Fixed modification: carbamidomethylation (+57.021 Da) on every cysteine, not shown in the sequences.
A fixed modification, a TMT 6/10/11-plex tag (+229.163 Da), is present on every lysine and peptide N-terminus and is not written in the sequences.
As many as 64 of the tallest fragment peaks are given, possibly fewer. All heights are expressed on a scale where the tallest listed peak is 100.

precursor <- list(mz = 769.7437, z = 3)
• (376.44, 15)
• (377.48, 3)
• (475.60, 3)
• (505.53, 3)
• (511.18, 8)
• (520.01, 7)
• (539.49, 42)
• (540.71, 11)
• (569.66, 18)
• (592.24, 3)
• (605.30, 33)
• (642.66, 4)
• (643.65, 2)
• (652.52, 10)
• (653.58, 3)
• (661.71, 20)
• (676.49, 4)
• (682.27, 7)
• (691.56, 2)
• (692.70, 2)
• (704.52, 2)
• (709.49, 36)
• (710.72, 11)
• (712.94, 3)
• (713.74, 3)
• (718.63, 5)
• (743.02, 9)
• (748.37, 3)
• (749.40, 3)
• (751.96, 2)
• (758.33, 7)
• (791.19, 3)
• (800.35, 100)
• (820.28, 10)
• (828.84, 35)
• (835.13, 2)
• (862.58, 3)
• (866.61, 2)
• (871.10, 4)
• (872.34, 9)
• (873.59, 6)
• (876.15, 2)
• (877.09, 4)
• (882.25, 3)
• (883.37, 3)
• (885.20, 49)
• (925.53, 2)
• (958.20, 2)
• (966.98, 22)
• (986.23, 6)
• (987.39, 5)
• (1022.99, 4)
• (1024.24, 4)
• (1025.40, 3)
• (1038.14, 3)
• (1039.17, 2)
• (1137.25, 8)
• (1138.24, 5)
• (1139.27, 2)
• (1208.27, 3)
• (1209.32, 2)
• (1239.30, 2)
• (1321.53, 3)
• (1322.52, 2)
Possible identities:
#1 LM[Oxidation]NDM[Oxidation]TAVALNYGIYK (0.99)
Elemental formula: C97[13C]8H169N21[15N]2O30S2; Theoretical neutral mass: 2306.2056 Da; Precursor error: +1.6 ppm; Explained intensity: 59%; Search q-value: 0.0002; Organism: Homo sapiens; Order not fixed by the main ion series: L1-V8, A9-L10
Assigned peaks: 376.44 is y1 | 539.49 is y2 | 709.49 is y4 | 872.34 is y5 | 1137.25 is b8 | 569.66 is b8++ | 1321.53 is b10 | 661.71 is b10++ | 800.35 is b12++ | 828.84 is b13++ | 885.20 is b14++ | 652.52 is y3 or b10-H2O++ | 377.48 is y1 iso1 | 1138.24 is b8 iso1 | 1322.52 is b10 iso1

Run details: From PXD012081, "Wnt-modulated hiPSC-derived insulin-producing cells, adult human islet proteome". Taxonomy: Homo sapiens. The sample: run type: fraction series; material: hiPSC-derived pancreatic endocrine cells and adult pancreatic islets (mixed in TMT pool); extract: basic pH reversed-phase peptide fraction. enzyme=trypsin. Instrument = Orbitrap Fusion; fragmentation = CID. MS2 resolution: low (0.5 m/z tolerance).